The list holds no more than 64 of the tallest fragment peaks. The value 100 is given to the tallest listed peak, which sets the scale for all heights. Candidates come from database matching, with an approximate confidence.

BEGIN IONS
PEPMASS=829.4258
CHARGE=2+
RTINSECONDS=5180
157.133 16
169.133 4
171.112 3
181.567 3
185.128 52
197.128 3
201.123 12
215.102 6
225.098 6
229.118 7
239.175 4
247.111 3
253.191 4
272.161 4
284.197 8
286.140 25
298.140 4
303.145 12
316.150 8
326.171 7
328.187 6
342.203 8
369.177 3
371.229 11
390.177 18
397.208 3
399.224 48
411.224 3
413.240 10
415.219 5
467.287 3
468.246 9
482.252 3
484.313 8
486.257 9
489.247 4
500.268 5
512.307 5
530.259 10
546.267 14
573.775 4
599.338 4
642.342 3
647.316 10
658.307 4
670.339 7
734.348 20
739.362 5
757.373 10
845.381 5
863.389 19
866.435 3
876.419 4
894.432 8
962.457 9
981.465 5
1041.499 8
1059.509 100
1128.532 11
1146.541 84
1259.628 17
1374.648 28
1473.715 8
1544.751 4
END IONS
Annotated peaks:
m/z 157.133: a(2)
m/z 169.133: int(PV-CO)
m/z 171.112: int(AV)
m/z 185.128: b(2)
m/z 197.128: int(PV)
m/z 201.123: int(IS)
m/z 215.102: int(VD)
m/z 225.098: int(SH)
m/z 229.118: int(DI)
m/z 284.197: b(3)
m/z 286.140: int(AVD)
m/z 298.140: int(DIS-H2O)
m/z 303.145: y(2)
m/z 316.150: int(DIS)
m/z 326.171: int(PVE)
m/z 328.187: int(VDI)
m/z 371.229: a(4)
m/z 390.177: y(3)
m/z 399.224: b(4)
m/z 415.219: int(VDIS)
m/z 484.313: a(5)
m/z 489.247: y(4)
m/z 512.307: b(5)
m/z 530.259: y(10)²⁺
m/z 546.267: y(5)
m/z 573.775: y(11)²⁺
m/z 599.338: b(6)
m/z 647.316: y(6)
m/z 734.348: y(7)
m/z 845.381: y(8)-H2O
m/z 863.389: y(8)
m/z 962.457: y(9)
m/z 1041.499: y(10)-H2O
m/z 1059.509: y(10)
m/z 1128.532: y(11)-H2O
m/z 1146.541: y(11)
m/z 1259.628: y(12)
m/z 1374.648: y(13)
m/z 1473.715: y(14)
m/z 1544.751: y(15)
Peptide candidates:
#1 IAVDISPVESTGVSHF [very high]
Modified residues: none; Mass error: +0.7 ppm; Intensity explained: 84%; Cleavages seen: 14 of 15; From protein: sn-1-specific diacylglycerol lipase ABHD11 (ABHD11, Q8NFV4); Protein positions: 153-168; Precursor neutral mass: 1656.837 Da; Order taken from the database: H15-F16

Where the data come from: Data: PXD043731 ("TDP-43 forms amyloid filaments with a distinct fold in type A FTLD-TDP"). Organism of origin: Homo sapiens. The study determines cryo-EM structures of assembled TDP-43 filaments from prefrontal cortex of individuals with type A FTLD-TDP. Mass spectrometry of the sarkosyl-insoluble, pronase-treated filament fraction was used to identify post-translational modifications of assembled TDP-43. The two runs are STAGE-tip fractions of chymotryptic digests; there is no control group. Digestion: chymotrypsin. Instrument and fragmentation method: Orbitrap Eclipse, HCD.